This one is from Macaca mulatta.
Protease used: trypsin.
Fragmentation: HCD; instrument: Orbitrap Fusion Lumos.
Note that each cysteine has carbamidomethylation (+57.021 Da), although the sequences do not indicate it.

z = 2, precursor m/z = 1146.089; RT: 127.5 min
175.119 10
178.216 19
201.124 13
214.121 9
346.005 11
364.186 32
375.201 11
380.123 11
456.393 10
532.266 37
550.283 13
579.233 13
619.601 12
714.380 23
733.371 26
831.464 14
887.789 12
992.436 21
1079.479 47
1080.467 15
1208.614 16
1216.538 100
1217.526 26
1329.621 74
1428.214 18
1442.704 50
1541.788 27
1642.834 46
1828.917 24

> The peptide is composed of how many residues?
The peptide has 21 residues.

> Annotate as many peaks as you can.
175.119 -> y1+; 375.201 -> y3+; 733.371 -> y6+; 992.436 -> y9+; 1079.479 -> y10+; 1216.538 -> y11+; 1329.621 -> y12+; 1442.704 -> y13+; 1541.788 -> y14+; 1642.834 -> y15+; 1828.917 -> y17+; 201.124 -> b2+; 364.186 -> b3+; 550.283 -> b5+; 532.266 -> b5-H2O+; 831.464 -> b8-H2O+

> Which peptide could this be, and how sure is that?
1) SLYVSVTVILHSGSDMVQAER (confidence 99%)

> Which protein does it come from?
Complement C3 (C3, H9EXI6), residues 323 to 343 (other genes whose proteins hold it: 1).

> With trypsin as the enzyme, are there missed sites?
No.

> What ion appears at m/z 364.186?
m/z 364.186 is due to b3+, that is, the first 3 residues (SLY), charge 1+.

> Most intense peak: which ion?
The m/z 1216.538 peak is y11+, meaning the last 11 residues (HSGSDMVQAER), charge 1+.